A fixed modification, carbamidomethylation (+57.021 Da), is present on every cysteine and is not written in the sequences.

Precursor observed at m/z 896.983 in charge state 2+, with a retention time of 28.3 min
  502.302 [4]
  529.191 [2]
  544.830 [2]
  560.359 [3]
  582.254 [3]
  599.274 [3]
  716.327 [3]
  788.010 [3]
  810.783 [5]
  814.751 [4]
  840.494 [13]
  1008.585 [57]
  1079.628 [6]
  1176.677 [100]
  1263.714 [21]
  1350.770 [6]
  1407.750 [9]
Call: VATNGSSPAPAPAAVVVER
Assignment confidence: fairly confident
Elemental formula: C77H129N23O26
Cleavages seen: 7 of 18
Precursor neutral mass: 1791.951 Da
Specificity: one end was not made by the enzyme
Assignments: 502.302 is y4; 840.494 is y8; 1008.585 is y10; 1079.628 is y11; 1176.677 is y12; 1263.714 is y13; 1407.750 is y15; 599.274 is b7-H2O

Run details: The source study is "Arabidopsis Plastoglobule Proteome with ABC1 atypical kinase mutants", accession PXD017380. Origin (species): Arabidopsis thaliana. Proteins were cut into peptides with trypsin. Instrument of acquisition: Q Exactive.